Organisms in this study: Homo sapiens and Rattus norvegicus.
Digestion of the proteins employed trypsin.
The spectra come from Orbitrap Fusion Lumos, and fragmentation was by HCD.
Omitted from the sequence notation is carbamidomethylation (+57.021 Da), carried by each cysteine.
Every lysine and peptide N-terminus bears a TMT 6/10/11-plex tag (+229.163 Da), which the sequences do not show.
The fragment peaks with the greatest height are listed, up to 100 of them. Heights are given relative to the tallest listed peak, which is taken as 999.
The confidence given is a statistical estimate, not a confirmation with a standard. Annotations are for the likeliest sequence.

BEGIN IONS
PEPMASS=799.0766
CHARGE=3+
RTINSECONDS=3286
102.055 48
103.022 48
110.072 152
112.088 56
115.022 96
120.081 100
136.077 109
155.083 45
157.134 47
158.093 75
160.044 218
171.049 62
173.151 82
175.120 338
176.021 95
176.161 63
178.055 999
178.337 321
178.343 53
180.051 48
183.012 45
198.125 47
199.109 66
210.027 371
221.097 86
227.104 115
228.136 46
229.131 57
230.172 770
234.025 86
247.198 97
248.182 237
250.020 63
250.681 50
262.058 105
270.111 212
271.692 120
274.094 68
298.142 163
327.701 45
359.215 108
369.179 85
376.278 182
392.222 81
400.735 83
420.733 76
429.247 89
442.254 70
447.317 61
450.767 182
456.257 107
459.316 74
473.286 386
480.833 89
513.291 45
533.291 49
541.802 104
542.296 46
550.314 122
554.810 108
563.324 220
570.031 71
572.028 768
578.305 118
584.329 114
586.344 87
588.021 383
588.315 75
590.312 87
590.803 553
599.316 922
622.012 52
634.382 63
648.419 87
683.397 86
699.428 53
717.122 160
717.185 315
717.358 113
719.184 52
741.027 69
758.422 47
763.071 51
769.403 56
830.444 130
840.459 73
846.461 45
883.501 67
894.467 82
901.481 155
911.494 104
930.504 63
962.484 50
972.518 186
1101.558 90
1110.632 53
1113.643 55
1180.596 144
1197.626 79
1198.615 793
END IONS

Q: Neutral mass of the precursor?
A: 2394.208 Da, found by subtracting 1.00728 from the m/z and multiplying the difference by 3.

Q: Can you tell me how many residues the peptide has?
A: Peptide length = 20 residues.

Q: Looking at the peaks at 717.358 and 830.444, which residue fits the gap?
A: A gap of 113.086 fits leucine or isoleucine (L/I), residue mass 113.084.

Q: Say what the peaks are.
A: {"102.055": "Imm-E", "112.088": "Imm-R-NH3", "158.093": "y1-NH3", "175.120": "y1", "229.131": "y2-NH3", "230.172": "whole tag", "270.111": "internal PGD", "271.692": "b2++", "298.142": "internal PEA", "327.701": "b3-NH3++", "369.179": "internal PEAA", "392.222": "b4-NH3++", "400.735": "b4++", "420.733": "b5-NH3++", "429.247": "b5++", "456.257": "y4-NH3", "473.286": "y4", "513.291": "b7++", "533.291": "b8-NH3++", "541.802": "b8++", "588.315": "y5", "590.312": "b9-H2O++", "590.803": "b9-NH3++", "599.316": "b9++", "717.358": "y6", "830.444": "y7", "840.459": "b5-NH3", "901.481": "y8", "911.494": "b6-NH3", "972.518": "y9", "1101.558": "y10", "1180.596": "b9-NH3", "1197.626": "b9", "1198.615": "y11"}

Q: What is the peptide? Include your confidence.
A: RREEGAPGDPEAALEDNLAR (0.99)

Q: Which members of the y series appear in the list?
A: y1, y4, y5, y6, y7, y8, y9, y10 and y11.

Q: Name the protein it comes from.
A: Mannosyl-oligosaccharide 1,2-alpha-mannosidase IA (MAN1A1, P33908, Homo sapiens), residues 104 to 123.